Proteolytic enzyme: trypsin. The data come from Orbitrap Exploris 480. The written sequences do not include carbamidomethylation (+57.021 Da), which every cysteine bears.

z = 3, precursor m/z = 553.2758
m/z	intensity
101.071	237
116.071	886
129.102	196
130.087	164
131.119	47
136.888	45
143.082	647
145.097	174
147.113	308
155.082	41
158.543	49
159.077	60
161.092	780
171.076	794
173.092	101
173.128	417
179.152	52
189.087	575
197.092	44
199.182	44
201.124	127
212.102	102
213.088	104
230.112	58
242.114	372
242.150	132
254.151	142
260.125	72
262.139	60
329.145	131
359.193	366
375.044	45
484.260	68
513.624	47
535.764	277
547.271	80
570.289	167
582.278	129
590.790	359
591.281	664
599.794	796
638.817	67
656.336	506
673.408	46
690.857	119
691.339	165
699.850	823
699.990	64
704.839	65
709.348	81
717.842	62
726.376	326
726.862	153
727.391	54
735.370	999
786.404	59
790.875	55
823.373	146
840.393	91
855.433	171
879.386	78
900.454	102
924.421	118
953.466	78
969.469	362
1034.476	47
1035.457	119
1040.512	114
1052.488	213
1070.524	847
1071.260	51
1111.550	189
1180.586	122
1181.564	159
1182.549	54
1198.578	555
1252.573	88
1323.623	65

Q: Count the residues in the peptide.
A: The peptide is 15 residues long.

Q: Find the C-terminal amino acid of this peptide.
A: That is lysine (K).

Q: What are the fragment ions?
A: [(147.113, "y1+ +K"), (262.139, "y2+ +D"), (359.193, "y3+ +P"), (570.289, "y5+ +PN"), (855.433, "y7+ +ER"), (969.469, "y8+ +N"), (1070.524, "y9+ +T"), (535.764, "y9++"), (1198.578, "y10+ +Q"), (599.794, "y10++"), (656.336, "y11++ +I"), (699.850, "y12++ +S"), (735.370, "y13++ +A"), (189.087, "b2+ +ST"), (260.125, "b3+ +A"), (129.102, "y1-H2O+"), (130.087, "y1-NH3+"), (1181.564, "y10-NH3+"), (590.790, "y10-H2O++"), (591.281, "y10-NH3++"), (691.339, "y12-NH3++"), (726.862, "y13-NH3++"), (171.076, "b2-H2O+"), (242.114, "b3-H2O+"), (329.145, "b4-H2O+"), (161.092, "a2+"), (547.271, "precursor-H2O+++"), (145.097, "internal TA-CO"), (155.082, "internal TA-H2O"), (159.077, "internal AS"), (173.092, "internal TA"), (173.128, "internal SI-CO"), (201.124, "internal SI"), (212.102, "internal PN"), (213.088, "internal PD"), (230.112, "internal QT"), (242.150, "internal IQ"), (101.071, "Imm-Q")]

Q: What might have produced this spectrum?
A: STASIQTNERPNPDK [0.99]

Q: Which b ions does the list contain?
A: b2 and b3.

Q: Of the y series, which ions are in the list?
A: y1, y2, y3, y5, y7, y8, y9, y10, y11, y12 and y13.